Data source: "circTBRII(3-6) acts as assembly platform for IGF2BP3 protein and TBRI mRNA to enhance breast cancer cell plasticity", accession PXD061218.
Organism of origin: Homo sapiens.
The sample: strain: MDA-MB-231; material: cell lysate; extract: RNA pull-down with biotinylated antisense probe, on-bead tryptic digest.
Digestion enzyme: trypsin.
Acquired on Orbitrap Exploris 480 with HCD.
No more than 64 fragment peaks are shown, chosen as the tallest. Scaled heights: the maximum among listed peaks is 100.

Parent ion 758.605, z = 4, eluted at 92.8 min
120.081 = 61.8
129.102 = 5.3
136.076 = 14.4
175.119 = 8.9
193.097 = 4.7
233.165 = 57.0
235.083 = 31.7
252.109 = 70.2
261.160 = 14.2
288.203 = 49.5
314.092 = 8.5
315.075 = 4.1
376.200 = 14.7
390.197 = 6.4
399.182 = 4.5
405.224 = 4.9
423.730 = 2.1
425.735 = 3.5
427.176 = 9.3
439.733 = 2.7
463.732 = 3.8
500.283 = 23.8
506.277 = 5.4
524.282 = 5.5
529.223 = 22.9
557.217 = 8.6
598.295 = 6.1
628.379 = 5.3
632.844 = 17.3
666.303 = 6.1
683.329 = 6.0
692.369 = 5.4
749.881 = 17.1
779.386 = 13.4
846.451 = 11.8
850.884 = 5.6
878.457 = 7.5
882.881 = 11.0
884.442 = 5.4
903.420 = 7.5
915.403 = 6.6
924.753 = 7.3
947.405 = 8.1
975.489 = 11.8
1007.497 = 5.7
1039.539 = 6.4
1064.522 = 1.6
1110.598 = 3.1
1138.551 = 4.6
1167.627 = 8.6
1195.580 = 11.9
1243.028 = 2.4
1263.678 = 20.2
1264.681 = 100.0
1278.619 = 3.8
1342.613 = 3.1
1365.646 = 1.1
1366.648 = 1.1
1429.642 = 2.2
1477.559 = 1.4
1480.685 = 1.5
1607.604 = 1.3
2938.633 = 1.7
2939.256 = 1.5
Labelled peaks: 120.081 (imm. F) | 136.076 (imm. Y) | 175.119 (y1) | 233.165 (a2) | 261.160 (b2) | 288.203 (y2) | 405.224 (LPGH internal) | 423.730 (y7^2+) | 463.732 (b9^2+) | 500.283 (y4) | 598.295 (y10^2+) | 628.379 (y5) | 846.451 (y7) | 850.884 (y15-CH4SO^2+) | 882.881 (y15^2+) | 915.403 (b25^3+) | 947.405 (y16^2+) | 975.489 (y8) | 1039.539 (b10) | 1138.551 (y9) | 1195.580 (y10) | 1278.619 (y11-CH4SO) | 1342.613 (y11) | 1365.646 (y12-CH4SO) | 1366.648 (y12-CH4SO 13C) | 1429.642 (y12)
Candidate: FLPGHLGM(ox)GLVEGYDSM(ox)GYEMSKPDLR - 99%
Explained intensity: 43%
Measured neutral mass: 3030.391 Da